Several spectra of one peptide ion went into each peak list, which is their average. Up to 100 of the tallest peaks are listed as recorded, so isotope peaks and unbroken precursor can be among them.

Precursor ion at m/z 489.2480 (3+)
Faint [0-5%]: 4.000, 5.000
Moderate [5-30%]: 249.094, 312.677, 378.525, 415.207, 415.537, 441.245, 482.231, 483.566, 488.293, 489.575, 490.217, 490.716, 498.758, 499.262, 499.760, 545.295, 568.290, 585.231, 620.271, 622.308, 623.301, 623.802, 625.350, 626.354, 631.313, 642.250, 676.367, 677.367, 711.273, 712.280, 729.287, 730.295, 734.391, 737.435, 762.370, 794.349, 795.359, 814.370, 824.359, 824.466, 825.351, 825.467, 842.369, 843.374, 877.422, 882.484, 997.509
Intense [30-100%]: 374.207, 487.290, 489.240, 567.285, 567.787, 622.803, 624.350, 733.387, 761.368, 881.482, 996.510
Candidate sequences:
1) GFQHDGSLHLQAR | very high, 99%
Chemical formula: C63H96N22O19; Matched intensity: 74%; Backbone bonds with an ion: 9 of 12
Peak identities:
- 312.677: y5^2
- 374.207: y3
- 378.525: y10^3
- 441.245: y8^2
- 483.566: prec-NH3^3
- 487.290: y4
- 488.293: y4+i
- 489.240: prec^3
- 489.575: prec^3+i
- 498.758: y9^2
- 499.262: y9^2+i
- 499.760: y9^2+2i
- 567.285: y10^2
- 567.787: y10^2+i
- 568.290: y10^2+2i
- 585.231: b5
- 622.308: y11-H2O^2
- 622.803: y11-NH3^2
- 623.301: y11-NH3^2+i
- 623.802: y11-NH3^2+2i
- 624.350: y5
- 625.350: y5+i
- 626.354: y5+2i
- 631.313: y11^2
- 642.250: b6
- 711.273: b7-H2O
- 729.287: b7
- 730.295: b7+i
- 737.435: y6
- 814.370: a8
- 824.359: b8-H2O
- 824.466: y7
- 825.351: b8-NH3
- 825.467: y7+i
- 842.369: b8
- 843.374: b8+i
- 881.482: y8
- 882.484: y8+i
- 996.510: y9
- 997.509: y9+i

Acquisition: The biological material was derived from Zea mays. The fragmentation method was CID.